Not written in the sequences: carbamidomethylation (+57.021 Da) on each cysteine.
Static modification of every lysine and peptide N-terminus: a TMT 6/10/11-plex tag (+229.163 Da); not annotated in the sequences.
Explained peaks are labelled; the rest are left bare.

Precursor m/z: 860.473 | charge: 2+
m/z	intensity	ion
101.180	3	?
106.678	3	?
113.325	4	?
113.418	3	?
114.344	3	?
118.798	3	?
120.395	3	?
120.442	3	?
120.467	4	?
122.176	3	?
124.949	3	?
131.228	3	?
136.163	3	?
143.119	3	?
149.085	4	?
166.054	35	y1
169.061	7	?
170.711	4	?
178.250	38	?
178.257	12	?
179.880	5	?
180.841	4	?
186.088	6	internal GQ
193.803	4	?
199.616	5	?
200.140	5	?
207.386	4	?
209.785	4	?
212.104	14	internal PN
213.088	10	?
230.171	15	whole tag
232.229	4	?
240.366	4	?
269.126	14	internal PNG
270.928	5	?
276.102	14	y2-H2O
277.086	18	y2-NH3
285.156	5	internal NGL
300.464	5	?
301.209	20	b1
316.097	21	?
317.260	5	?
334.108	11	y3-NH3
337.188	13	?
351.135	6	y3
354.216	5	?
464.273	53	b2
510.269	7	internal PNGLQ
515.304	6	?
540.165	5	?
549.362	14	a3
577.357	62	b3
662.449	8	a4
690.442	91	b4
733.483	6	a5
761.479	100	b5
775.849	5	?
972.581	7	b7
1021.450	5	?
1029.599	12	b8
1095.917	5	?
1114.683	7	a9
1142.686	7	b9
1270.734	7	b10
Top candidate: AYILAPNGLQVGQM[+15.9949]
Match confidence: 99%
Explained intensity: 69%
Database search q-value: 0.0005
Source protein: Large ribosomal subunit protein uL2 (rplB, B8G1W9)
Residues: 102-115
Taxon: Desulfitobacterium hafniense
Observed mass: 1718.931 Da
Termini: one end was not made by the enzyme
Order taken from the database: P6-N7, G12-Q13

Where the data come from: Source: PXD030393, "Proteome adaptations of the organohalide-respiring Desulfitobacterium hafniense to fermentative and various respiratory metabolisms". In terms of species, the sample is from Desulfitobacterium hafniense DCB-2. Conditions of this sample: strain: DCB-2; material: cells; extract: OFF-Gel peptide fraction; fraction: 03. Protein cleavage by trypsin. Acquired on Orbitrap Fusion Lumos with HCD.